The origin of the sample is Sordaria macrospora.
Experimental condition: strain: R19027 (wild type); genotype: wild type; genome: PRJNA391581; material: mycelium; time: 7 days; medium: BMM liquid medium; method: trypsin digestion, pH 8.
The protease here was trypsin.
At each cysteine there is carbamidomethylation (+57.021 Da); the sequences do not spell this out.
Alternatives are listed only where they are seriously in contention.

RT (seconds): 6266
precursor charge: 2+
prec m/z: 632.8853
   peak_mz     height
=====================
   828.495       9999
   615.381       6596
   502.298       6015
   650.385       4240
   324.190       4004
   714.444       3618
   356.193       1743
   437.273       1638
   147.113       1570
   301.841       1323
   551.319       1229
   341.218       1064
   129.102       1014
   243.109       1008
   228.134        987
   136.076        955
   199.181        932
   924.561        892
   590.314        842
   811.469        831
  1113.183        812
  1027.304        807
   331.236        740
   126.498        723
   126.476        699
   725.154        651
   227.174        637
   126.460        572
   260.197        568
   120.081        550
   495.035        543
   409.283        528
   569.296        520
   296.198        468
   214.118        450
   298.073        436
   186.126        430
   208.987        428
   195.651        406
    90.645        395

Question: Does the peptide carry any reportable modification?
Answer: Yes, the peptide has cyclisation to pyroglutamate on the N-terminus.

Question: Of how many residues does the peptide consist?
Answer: It has 12 residues.

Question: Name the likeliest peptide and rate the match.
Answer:
1. [Gln->pyro-Glu]-QVLLNVIGNAIK (prob. 0.99)

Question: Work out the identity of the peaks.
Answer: 828.495: y8; 615.381: y6; 502.298: y5; 650.385: b6; 324.190: b3; 714.444: y7; 356.193: internal-IGNA; 437.273: b4; 147.113: y1; 551.319: b5; 341.218: internal-LLN; 129.102: y1-H2O; 243.109: internal-GNA; 228.134: internal-LN; 199.181: internal-LL-CO; 924.561: y9-NH3; 811.469: y8-NH3; 331.236: y3; 227.174: internal-LL; 260.197: y2; 409.283: a4; 296.198: a3; 214.118: internal-NV